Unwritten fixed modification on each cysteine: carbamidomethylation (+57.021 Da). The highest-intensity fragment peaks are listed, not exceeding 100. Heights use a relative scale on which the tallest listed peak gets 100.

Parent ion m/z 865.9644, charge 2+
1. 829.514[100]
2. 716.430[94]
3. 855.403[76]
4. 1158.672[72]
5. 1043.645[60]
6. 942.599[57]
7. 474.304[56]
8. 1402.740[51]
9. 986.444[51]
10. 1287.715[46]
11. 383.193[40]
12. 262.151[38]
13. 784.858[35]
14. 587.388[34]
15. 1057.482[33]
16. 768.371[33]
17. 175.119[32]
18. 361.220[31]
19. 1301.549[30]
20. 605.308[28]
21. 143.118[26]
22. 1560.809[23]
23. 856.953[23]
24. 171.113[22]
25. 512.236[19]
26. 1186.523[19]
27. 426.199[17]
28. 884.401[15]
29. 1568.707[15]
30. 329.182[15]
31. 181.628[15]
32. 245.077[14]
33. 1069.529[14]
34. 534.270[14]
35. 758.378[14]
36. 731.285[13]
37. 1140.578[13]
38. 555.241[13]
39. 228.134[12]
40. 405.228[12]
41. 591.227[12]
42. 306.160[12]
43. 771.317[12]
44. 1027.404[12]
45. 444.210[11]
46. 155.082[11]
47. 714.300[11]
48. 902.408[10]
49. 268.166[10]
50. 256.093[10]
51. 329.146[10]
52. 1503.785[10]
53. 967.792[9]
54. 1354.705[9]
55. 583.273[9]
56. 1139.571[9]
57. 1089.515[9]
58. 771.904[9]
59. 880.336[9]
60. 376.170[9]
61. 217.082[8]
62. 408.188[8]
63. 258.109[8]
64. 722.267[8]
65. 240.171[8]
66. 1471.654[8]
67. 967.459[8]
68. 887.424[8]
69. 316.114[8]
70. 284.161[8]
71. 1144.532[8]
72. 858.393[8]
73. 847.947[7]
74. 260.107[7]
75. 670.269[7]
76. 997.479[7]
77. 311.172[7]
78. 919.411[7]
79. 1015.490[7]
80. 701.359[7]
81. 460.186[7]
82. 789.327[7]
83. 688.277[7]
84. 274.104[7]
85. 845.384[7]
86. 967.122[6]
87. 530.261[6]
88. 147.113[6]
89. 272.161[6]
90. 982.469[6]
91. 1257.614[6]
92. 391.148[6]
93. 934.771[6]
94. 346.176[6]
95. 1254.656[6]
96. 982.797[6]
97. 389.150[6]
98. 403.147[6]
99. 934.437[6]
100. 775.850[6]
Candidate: GLGTDEDTLIEILVSR
Assignment confidence: very high
Modified residues: none
Calculated mass: 1729.9098 Da
Mass error: +2.6 ppm
Matched intensity: 55%
Bond coverage: 14 of 15
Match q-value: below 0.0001
Measured neutral mass: 1729.914 Da
Order taken from the database: G1-L2
Annotated peaks:
829.514: y(7)
716.430: y(6)
1158.672: y(10)
1043.645: y(9)
942.599: y(8)
474.304: y(4)
1402.740: y(12)
1287.715: y(11)
262.151: y(2)
587.388: y(5)
175.119: y(1)
361.220: y(3)
143.118: a(2)
1560.809: y(14)
856.953: precursor-H2O++
171.113: b(2)
426.199: b(5)-H2O
884.401: b(9)-H2O
329.182: b(4)
245.077: int. DE
555.241: b(6)-H2O
228.134: b(3)
771.317: b(8)-H2O
444.210: b(5)
902.408: b(9)
256.093: int. GTD-H2O
1503.785: y(13)
771.904: y(14)-H2O++
217.082: int. TD
1144.532: b(11)
670.269: b(7)-H2O
997.479: b(10)-H2O
311.172: b(4)-H2O
1015.490: b(10)
789.327: b(8)
688.277: b(7)
274.104: int. GTD
272.161: int. LGT
1257.614: b(12)
403.147: int. GTDE
Looks chimeric with: MMQEAMSAFPGIDEAMSYAEVMR [z=3] - y(2) 306.160, b(3) 391.148, y(3) 405.228, y(4) 534.270, b(5) 591.227, y(5) 605.308, b(6) 722.267, y(6) 768.371, y(7) 855.403, b(8) 880.336, y(8) 986.444, b(9) 1027.404, y(9) 1057.482, y(10) 1186.523, y(11) 1301.549, y(13) 1471.654, y(14) 1568.707

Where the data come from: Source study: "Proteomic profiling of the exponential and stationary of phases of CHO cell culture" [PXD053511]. The specimen is from Cricetulus griseus. Conditions of this sample: strain: CHO-K1GS (non-antibody producing); material: cell pellet; medium: CD FortiCHO with 4 mM L-glutamine; treatment: cycloheximide before harvest; dose: 100 µg/ml for 5 min; time: 96 h (exponential phase). For digestion, trypsin was used. Acquired on Orbitrap Eclipse with HCD.